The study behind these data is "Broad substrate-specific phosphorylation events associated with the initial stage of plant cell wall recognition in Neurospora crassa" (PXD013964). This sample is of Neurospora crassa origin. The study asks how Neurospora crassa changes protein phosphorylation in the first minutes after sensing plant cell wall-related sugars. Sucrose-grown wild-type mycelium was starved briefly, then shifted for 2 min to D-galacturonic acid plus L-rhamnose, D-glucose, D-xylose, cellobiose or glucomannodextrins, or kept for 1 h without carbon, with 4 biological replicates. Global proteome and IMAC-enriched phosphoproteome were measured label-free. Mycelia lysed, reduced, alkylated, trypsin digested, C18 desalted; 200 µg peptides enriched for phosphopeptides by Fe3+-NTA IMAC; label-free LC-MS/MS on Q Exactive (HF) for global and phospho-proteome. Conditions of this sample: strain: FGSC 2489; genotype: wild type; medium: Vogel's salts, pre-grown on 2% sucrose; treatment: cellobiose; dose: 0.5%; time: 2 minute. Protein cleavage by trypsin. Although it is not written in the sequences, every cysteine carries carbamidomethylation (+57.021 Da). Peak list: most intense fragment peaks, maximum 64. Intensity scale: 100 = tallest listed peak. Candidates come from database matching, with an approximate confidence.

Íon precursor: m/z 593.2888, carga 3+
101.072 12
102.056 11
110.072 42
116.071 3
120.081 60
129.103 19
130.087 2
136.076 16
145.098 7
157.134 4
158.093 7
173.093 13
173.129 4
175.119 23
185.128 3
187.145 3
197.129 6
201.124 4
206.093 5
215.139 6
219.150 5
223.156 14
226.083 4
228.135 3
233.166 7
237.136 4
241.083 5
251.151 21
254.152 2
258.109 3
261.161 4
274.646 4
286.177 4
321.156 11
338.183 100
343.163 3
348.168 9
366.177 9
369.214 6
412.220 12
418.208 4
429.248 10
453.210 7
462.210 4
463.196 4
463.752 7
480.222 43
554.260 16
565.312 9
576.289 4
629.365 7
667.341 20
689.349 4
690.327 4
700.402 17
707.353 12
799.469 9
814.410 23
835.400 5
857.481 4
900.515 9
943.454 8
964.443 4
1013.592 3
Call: HLDNLNQEFLTDYR [99%]
Mods: none
Chemical formula: C78H116N22O26
Error: +0.8 ppm
Bonds covered: 11 of 13
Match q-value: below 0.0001
From protein: Methionine aminopeptidase 2 (B7H23.090, Q7S7L7)
Location: 110-123
Protein's organism: Neurospora crassa
Order taken from the database: H1-L2, L5-N6
What each peak is:
Q immonium 101.07
E immonium 102.06
H immonium 110.07
F immonium 120.08
Y immonium 136.08
y(1)-17 158.09
y(1) 175.12
LT-28 internal 187.15
LT-18 internal 197.13
LT internal 215.14
a(2) 223.16
NL internal 228.14
FL-28 internal 233.17
b(2) 251.15
QE internal 258.11
FL internal 261.16
y(2)-17 321.16
y(2) 338.18
LDN internal 343.16
b(3)-18 348.17
b(3) 366.18
b(7)(2+) 418.21
y(3) 453.21
b(4)-18 462.21
b(4)-17 463.20
b(4) 480.22
y(4) 554.26
y(5) 667.34
b(6)-17 690.33
b(6) 707.35
y(6) 814.41
b(7) 835.40
y(7) 943.45
b(8) 964.44